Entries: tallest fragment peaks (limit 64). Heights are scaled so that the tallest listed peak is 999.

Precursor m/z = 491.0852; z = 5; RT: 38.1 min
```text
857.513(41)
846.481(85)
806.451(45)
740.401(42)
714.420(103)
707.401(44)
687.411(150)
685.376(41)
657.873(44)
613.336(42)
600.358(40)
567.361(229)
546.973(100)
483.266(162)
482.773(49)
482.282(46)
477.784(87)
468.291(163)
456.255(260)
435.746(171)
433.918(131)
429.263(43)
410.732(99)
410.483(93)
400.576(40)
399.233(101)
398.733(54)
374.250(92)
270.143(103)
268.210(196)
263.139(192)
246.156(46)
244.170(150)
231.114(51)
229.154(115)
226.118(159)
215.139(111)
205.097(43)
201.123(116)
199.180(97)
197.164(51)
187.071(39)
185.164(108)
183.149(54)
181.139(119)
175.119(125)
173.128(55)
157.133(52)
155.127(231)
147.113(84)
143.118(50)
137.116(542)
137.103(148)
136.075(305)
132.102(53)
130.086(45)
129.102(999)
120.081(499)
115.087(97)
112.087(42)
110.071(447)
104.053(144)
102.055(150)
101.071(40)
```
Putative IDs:
- KLKEDKAPQVDVDKAVAELKAR 90%
Mods: none
Theoretical neutral mass: 2450.3857 Da
Share of listed intensity explained: 15%
Cleavages seen: 10 of 21
Protein match: Glycine--tRNA ligase (GARS1, P41250)
Residues: 80-101
Precursor neutral mass: 2450.390 Da
Residues the ladder does not order: K1-A7, P8-Q9, V12-K14, A15-V16, A17-E18
Marked peaks: 175.119 = y_1 +R; 246.156 = y_2 +A; 374.250 = y_3 +K; 244.170 = y_4++ +L; 687.411 = y_6 +AE; 857.513 = y_8 +AV; 429.263 = y_8++; 600.358 = y_11++ +VDK; 400.576 = y_11+++; 657.873 = y_12++ +D; 707.401 = y_13++ +V; 546.973 = y_15+++ +PQ; 846.481 = y_16-H2O++; 398.733 = b_7-NH3++; 101.071 = imm. Q; 102.055 = imm. E; 112.087 = imm. R-NH3

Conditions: Material from Homo sapiens was analysed. Conditions of this sample: material: cell lysate; method: SILAC, Q Exactive; silac pair: MCF-10A vs MCF-7. The digestion used trypsin. Fragmentation was done with HCD.